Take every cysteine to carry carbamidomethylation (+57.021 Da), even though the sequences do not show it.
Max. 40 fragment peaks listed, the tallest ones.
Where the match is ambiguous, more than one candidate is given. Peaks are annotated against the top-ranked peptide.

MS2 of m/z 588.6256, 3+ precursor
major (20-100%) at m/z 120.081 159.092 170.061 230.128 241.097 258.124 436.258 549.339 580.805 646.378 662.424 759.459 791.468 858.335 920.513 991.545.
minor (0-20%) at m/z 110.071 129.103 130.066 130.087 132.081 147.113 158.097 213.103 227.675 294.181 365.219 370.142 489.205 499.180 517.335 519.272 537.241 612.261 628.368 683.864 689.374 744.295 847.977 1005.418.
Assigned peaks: 120.081 is F immonium, 646.378 is y6, 858.335 is b7, 759.459 is y7, 517.335 is y5, 147.113 is y1, 129.103 is y1-H2O, 628.368 is y6-H2O, 744.295 is b6, 130.087 is y1-NH3, 110.071 is H immonium
Matches:
1. DSQHFENFLETIGVK - 0.90
Mods: none; Chemical formula: C79H118N20O26; Neutral mass: 1762.855 Da; Order not shown by the fragments: D1-E6, T11-V14
Further peaks fit a co-eluting peptide: WAEELIAAFK (2+), giving 258.124 is b2, 294.181 is y2, 365.219 is y3, 436.258 is y4, 549.339 is y5, 662.424 is y6, 791.468 is y7, 920.513 is y8, 991.545 is y9

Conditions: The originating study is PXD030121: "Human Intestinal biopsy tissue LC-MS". Species of origin: Homo sapiens. Experimental condition: material: colon biopsy tissue; clinical group: severe ulcerative colitis; treatment: none (no infliximab history). Protease: trypsin. Instrument: Orbitrap Exploris 480, HCD.